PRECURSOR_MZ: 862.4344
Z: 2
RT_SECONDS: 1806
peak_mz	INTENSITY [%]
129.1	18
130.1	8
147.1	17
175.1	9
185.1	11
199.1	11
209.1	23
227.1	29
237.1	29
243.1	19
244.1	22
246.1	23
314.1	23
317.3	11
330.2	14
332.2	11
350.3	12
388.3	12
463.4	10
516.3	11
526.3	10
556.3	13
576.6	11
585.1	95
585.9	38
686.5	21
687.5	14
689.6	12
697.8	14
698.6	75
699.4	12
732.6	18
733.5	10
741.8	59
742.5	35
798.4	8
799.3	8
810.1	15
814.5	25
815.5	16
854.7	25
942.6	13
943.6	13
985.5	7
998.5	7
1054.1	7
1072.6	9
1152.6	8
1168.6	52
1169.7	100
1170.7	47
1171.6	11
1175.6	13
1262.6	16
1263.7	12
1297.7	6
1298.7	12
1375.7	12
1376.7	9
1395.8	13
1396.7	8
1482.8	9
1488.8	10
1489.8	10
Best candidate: LESPEPEQQGLQAAAR
Confidence in the match: near certain, 99%
Other possibilities: n/a
Modified residues: none
Molecular formula: C72H118N22O27
Theoretical neutral mass: 1722.8537 Da
Error: +0.3 ppm
Cleavages seen: 12 of 15
Species: Mus musculus
Residues whose order the peaks leave open: L1-E2, P6-E7, G10-L11
Labelled peaks:
mz,ion
175.1,y1 +R
246.1,y2 +A
317.3,y3 +A
388.3,y4 +A
516.3,y5 +Q
686.5,y7 +GL
814.5,y8 +Q
942.6,y9 +Q
1168.6,y11 +PE
585.1,y11^2+
1297.7,y12 +E
697.8,y13^2+ +P
741.8,y14^2+ +S
243.1,b2 +LE
330.2,b3 +S
556.3,b5 +PE
815.5,y8 isotope

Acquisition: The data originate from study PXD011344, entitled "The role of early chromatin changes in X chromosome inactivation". The sample was sourced from Mus musculus. Proteolysis: trypsin. The spectra come from Orbitrap Fusion, and fragmentation was by HCD. MS2 resolution: low (0.5 m/z tolerance).